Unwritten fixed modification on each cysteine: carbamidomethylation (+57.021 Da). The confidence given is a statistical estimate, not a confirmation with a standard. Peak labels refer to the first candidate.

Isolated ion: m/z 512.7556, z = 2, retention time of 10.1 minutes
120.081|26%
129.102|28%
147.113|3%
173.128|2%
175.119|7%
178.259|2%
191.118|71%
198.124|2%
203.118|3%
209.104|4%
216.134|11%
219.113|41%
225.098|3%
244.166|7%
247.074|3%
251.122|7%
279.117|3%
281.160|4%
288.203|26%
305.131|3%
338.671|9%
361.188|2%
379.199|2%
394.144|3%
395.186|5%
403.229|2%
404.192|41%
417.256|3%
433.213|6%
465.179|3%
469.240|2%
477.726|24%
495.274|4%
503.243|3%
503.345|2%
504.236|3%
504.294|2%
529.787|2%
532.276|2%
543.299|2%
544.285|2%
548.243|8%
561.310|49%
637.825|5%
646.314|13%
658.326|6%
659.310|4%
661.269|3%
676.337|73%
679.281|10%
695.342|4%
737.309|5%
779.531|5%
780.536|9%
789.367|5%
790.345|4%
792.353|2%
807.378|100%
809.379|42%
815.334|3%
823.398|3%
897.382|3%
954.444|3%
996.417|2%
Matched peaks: y1 at 175.12, y2 at 288.20, y3 at 403.23, y4 at 532.28, y5 at 646.31, y6 at 809.38, y7++ at 469.24, b2 at 216.13, b3 at 379.20, b6 at 737.31, y6-NH3 at 792.35, b2-H2O at 198.12, b3-H2O at 361.19
ID: SKYNEDIR - secure, 99%
PTMs: none; Elemental formula: C43H69N13O16; Calculated monoisotopic mass: 1023.4985 Da; Matched intensity: 16%; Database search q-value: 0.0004; Taxon: Mus musculus; Neutral mass: 1023.497 Da

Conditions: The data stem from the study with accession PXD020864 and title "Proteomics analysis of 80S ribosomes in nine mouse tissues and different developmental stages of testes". The origin of the sample is Mus musculus. Conditions of this sample: material: kidney; time: adult; extract: 80S ribosome (monosome) proteins. Proteolytic enzyme: trypsin. Recorded with HCD fragmentation (instrument: Orbitrap Fusion Lumos).